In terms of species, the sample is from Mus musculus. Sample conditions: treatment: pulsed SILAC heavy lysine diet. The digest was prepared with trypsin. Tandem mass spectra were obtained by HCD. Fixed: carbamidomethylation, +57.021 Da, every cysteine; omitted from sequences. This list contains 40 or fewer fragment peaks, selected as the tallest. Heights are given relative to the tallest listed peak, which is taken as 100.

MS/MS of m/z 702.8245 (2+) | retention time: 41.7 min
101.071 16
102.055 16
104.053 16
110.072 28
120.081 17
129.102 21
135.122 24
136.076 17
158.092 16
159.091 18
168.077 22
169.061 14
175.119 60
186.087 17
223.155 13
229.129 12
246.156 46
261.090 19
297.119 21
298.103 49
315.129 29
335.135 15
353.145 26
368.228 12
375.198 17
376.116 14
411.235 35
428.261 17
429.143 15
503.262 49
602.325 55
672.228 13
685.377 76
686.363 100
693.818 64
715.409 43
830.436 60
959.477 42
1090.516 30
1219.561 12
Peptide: QGEMEDIVQEAR, probability 0.99
Elemental formula: C56H93N17O23S; Cleavages seen: 10 of 11; Measured neutral mass: 1403.634 Da
Fragment assignments: 175.12 y1 | 246.16 y2 | 375.20 y3 | 503.26 y4 | 602.33 y5 | 715.41 y6 | 830.44 y7 | 959.48 y8 | 1090.52 y9 | 1219.56 y10 | 186.09 b2 | 315.13 b3 | 229.13 y2-17 | 168.08 b2-18 | 169.06 b2-17 | 297.12 b3-18 | 298.10 b3-17 | 429.14 b4-17 | 672.23 b6-18 | 101.07 a1 | 158.09 a2 | 693.82 p-18^2 | 261.09 internal EM | 376.12 internal MED | 102.06 immonium E | 104.05 immonium M